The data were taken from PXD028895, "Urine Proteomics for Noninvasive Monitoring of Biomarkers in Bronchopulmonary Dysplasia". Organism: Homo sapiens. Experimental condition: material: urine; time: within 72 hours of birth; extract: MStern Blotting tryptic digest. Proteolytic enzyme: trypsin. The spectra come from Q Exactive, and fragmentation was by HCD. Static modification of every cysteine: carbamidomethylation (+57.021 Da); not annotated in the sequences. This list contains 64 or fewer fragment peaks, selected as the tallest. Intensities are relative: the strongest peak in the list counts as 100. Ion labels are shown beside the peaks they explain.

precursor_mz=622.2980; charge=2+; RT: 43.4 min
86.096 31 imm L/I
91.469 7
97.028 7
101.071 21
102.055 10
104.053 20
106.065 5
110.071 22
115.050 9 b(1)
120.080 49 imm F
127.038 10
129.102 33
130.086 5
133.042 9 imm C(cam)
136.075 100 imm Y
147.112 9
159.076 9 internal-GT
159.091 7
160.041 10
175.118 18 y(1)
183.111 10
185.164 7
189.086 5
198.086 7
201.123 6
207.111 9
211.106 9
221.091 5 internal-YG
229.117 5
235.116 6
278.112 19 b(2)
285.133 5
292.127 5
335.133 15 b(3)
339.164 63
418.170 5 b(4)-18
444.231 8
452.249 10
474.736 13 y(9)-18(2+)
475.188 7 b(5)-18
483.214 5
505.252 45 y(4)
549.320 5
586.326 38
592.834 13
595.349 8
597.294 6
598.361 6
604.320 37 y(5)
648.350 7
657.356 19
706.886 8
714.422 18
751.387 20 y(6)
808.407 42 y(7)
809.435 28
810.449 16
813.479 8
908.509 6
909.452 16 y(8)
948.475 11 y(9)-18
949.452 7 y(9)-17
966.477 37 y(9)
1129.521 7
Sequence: [+43.0058]-AYGTGFVGCLR
Confidence: 0.80
Measured neutral mass: 1242.581 Da